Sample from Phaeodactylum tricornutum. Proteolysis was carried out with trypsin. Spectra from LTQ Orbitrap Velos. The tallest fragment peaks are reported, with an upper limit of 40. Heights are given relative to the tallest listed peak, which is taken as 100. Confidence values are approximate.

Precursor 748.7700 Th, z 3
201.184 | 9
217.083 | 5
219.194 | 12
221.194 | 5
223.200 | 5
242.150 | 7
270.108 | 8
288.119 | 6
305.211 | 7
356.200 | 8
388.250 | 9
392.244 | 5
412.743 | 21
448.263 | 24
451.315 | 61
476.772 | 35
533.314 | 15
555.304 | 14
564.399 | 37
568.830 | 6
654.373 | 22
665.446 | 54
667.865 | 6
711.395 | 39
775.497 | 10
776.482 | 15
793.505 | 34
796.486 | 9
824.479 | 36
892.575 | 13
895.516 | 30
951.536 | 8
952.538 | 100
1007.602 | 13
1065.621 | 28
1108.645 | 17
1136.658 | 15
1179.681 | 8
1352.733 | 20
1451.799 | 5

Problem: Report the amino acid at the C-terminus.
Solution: Lysine (K)

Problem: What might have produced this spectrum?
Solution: (itraq8)-SYVGLAGLATDVQTLK(itraq8) [99%]

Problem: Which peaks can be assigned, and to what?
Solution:
- 451.315: y1+
- 564.399: y2+
- 665.446: y3+
- 793.505: y4+
- 892.575: y5+
- 1007.602: y6+
- 1108.645: y7+
- 1179.681: y8+
- 392.244: b1+
- 555.304: b2+
- 654.373: b3+
- 711.395: b4+
- 824.479: b5+
- 895.516: b6+
- 952.538: b7+
- 1065.621: b8+
- 1136.658: b9+
- 1352.733: b11+
- 1451.799: b12+
- 775.497: y4-H2O+
- 776.482: y4-NH3+
- 388.250: y4-H2O++
- 796.486: a5+
- 217.083: int TD
- 242.150: int GLA
- 270.108: int ATD-H2O
- 288.119: int ATD
- 305.211: tag ion

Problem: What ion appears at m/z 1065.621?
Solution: Ion: b8+. m/z: 1065.621. Corresponds to the first 8 residues (SYVGLAGL), charge 1+.